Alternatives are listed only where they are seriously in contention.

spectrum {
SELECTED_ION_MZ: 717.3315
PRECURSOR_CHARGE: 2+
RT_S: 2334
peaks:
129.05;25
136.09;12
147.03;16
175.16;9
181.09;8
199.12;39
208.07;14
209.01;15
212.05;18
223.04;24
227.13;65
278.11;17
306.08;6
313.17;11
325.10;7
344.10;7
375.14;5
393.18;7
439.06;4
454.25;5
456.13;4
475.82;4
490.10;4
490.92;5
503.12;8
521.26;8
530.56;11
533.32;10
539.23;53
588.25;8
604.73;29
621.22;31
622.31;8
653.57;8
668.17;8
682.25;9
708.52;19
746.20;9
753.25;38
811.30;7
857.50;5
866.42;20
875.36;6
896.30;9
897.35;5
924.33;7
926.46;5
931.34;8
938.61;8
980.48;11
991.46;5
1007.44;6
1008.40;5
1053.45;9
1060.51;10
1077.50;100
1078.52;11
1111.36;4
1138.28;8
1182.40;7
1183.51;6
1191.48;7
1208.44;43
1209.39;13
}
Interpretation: QPPSQFQPMDMK (99%)
Formula: C62H96N16O19S2
Calculated mass: 1432.6479 Da
Error: +0.4 ppm
Bonds covered: 7 of 11
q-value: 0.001
From protein: DNA replication licensing factor mcm7-B (mcm7-b, Q7ZXB1)
Organism: Xenopus laevis
Observed mass: 1432.648 Da
Assignments:
1208.44,y10
621.22,y5
604.73,y10 2+
129.05,y1-H2O
708.52,precursor-H2O 2+
278.11,y2
147.03,y1
209.01,b2-NH3
208.07,b2-H2O
1209.39,y10 iso1
896.30,y7
653.57,y11 2+
521.26,b5-NH3
622.31,y5 iso1
668.17,b6-NH3
1191.48,y10-NH3
306.08,b3-NH3
1007.44,y8-NH3
897.35,y7 iso1
1111.36,y9

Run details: Species of origin: Xenopus laevis. Conditions of this sample: material: egg extract; extract: biotinylated H3.3 N-terminal tail peptide pull-down, streptavidin beads. Cleavage enzyme: trypsin. Data were collected with HCD fragmentation on Orbitrap Fusion. The fragment scans are low resolution (about ±0.5 m/z).